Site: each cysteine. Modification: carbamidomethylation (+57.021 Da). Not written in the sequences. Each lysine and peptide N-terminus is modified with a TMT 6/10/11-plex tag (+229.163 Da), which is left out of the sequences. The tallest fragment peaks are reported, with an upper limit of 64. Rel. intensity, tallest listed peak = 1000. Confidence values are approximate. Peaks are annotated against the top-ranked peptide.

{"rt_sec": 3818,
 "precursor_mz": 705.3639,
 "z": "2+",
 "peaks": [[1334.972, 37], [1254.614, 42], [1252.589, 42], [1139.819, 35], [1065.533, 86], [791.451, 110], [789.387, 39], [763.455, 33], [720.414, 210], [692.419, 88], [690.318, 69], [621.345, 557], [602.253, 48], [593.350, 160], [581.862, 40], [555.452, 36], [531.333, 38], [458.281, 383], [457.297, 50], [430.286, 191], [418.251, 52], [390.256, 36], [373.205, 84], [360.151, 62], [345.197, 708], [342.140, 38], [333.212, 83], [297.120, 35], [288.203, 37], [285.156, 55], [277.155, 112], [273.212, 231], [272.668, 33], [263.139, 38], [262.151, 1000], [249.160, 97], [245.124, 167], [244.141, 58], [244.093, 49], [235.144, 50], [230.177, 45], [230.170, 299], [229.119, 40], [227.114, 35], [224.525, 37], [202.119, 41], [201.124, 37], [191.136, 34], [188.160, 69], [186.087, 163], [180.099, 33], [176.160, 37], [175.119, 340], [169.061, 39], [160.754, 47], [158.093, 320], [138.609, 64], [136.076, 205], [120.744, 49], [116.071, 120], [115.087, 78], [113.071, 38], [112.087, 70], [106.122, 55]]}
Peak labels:
175.119	y1
262.151	y2
690.318	y7
789.387	y8
1065.533	y10
345.197	b1
458.281	b2
621.345	b3
720.414	b4
791.451	b5
158.093	y1-NH3
244.141	y2-H2O
245.124	y2-NH3
360.151	y3-NH3
602.253	y6-NH3
430.286	a2
593.350	a3
692.419	a4
763.455	a5
186.087	int(AN)
235.144	int(YV-CO)
244.093	int(AGD)
249.160	int(LY-CO)
263.139	int(YV)
277.155	int(LY)
285.156	int(VAN)
112.087	immonium R-NH3
136.076	immonium Y
230.170	cleaved tag
Candidate: DLYVANAGDSR (confidence 99%)
Modified residues: only the fixed ones; Molecular formula: C57[13C]4H97N16[15N]O21; Precursor mass error: -1.2 ppm; Order not fixed by the main ion series: N6-D9

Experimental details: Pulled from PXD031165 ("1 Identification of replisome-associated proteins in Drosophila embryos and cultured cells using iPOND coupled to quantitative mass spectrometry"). Sample: Drosophila melanogaster. Conditions of this sample: material: whole embryos; time: 3-5 h after egg laying (post-MZT); extract: iPOND streptavidin pull-down of EdU-labelled nascent chromatin; multiplexed conditions: EdU pulse and thymidine chase replicates. The peptides come from proteins digested with trypsin. Fragment ions were generated by HCD.